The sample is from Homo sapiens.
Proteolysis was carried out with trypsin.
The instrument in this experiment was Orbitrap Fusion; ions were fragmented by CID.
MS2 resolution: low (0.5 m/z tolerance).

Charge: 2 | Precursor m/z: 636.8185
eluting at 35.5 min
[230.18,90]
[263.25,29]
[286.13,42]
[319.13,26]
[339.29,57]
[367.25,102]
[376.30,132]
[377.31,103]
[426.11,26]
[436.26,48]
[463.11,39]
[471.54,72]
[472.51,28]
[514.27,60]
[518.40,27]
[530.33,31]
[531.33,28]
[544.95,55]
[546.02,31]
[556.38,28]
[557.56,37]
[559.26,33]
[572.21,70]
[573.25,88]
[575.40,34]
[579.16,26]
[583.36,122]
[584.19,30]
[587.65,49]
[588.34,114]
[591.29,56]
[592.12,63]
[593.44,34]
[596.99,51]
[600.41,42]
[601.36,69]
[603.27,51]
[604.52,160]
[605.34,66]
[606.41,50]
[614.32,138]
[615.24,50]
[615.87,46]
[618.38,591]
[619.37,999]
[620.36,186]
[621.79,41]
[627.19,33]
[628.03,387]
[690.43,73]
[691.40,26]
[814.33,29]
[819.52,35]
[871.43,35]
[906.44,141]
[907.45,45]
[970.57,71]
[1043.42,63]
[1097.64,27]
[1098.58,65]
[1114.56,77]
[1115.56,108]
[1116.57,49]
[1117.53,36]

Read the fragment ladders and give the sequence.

The precursor at m/z 636.8185, charge 2+, has a neutral mass of 1271.622 Da.

y-ion series, C-terminus onward, starting at 19.018 (water plus a proton):
y 530.33: +511.31 = a gap, left open
y 690.43: +160.10 = C(+57.02)
y 819.52: +129.09 = E
y 906.44: +86.92 = S
Subtract the last y ion from the whole peptide (MH+): 366.19 = H with the terminal +229.16

b ladder as read from the N-terminus, with a proton (1.007) as the base:
b1 367.25: +366.24 = H with the terminal +229.16
b3 583.36: +216.11 = a gap, perhaps D + T, or E + S
b5 814.33: +230.97 = a gap, perhaps A + C(+57.02)
b6 871.43: +57.10 = G
b7 970.57: +99.14 = V
b 1098.58: +128.01 = a gap, perhaps Q, or A + G
From the last b ion up to MH+ less water: 156.04 = R

From b 814.33, y 530.33 and the neutral mass: 71.02 = A

The steps fix [+229.1629]-HSEC[+57.0215]AGV{128.01}R, where a mass stands for residues that they leave open.

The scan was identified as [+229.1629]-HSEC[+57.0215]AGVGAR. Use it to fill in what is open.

GA accounts for the 128.01 gap (calc. 128.059).
The whole peptide comes to 1271.624 Da, against 1271.622 measured.

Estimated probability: 99%
Labelled peaks:
230.18	y5²⁺
339.29	a1
367.25	b1
436.26	b2-H2O
530.33	y6
583.36	b3
584.19	b3 iso1
628.03	prec-H2O²⁺
690.43	y7
691.40	y7 iso1
814.33	b5
819.52	y8
871.43	b6
906.44	y9
907.45	y9 iso1
970.57	b7
1098.58	b9